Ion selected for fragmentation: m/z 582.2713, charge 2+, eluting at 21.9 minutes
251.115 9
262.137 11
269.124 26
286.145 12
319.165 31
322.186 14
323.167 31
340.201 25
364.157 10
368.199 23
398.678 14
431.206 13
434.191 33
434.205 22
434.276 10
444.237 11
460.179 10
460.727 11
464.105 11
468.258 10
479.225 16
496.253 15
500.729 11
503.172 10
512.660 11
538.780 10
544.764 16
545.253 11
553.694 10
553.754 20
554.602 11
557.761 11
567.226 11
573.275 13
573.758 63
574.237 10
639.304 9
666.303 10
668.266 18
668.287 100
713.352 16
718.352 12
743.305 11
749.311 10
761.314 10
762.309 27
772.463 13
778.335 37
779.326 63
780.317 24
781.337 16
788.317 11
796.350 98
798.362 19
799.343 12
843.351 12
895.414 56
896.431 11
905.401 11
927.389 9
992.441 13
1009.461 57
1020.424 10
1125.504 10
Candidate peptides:
  GPNVQSFDGDK | near certain, 99%
Modifications: none; Elemental formula: C49H74N14O19; Calculated monoisotopic mass: 1162.5255 Da; Mass error: +2.2 ppm; Intensity explained: 59%; Bond coverage: 8 of 10; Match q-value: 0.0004; Measured neutral mass: 1162.528 Da
Marked peaks:
  251.115 b3-18
  262.137 y2
  269.124 b3
  319.165 y3
  340.201 a4
  368.199 b4
  398.678 y7(2+)
  434.191 y4
  468.258 a5
  479.225 b5-17
  496.253 b5
  544.764 y10-18(2+)
  545.253 y10-17(2+)
  553.754 y10(2+)
  573.275 prec-18(2+)
  573.758 prec-17(2+)
  668.287 y6
  778.335 y7-18
  779.326 y7-17
  796.350 y7
  895.414 y8
  992.441 y9-17
  1009.461 y9

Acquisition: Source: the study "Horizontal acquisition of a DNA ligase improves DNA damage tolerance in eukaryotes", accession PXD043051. Organism of origin: Adineta vaga. The sample: material: whole animal soluble protein extract. Digestion of the proteins employed trypsin. The instrument used was timsTOF Pro.